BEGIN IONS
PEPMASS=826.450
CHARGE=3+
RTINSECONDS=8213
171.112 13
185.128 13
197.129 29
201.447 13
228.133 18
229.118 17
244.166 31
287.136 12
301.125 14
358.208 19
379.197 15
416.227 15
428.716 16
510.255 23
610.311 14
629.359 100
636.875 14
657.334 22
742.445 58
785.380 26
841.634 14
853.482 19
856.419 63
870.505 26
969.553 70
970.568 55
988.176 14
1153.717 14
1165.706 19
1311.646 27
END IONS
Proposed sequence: PDSPLFQAILDNPVVQLGLTNPK as its M+1 isotope, tentative; PDSPLFQAILDN(deam)PVVQLGLTNPK, doubtful
Source protein: Ubiquitin-associated domain-containing protein 1 (UBAC1, Q9BSL1)
Residues: 342-364
Species: Homo sapiens
Observed mass: 2476.328 Da (M+1 peak)
Annotation (best match):
LG internal	171.11
AI internal	185.13
PV internal	197.13
VQ internal	228.13
LD internal	229.12
y2+	244.17
y3+	358.21
b5+	510.26
y6+	629.36
b6+	657.33
y7+	742.45
b7+	785.38
y8-NH3+	853.48
b8+	856.42
y8+	870.51
y11+	1165.71
b12+	1311.65

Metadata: Species of origin: Homo sapiens. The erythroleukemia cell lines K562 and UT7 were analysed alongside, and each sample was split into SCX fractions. Sample conditions: material: cord blood-derived erythroid cells; fraction: SCX fraction 4; method: Q Exactive, label-free. Fragmentation was carried out by HCD.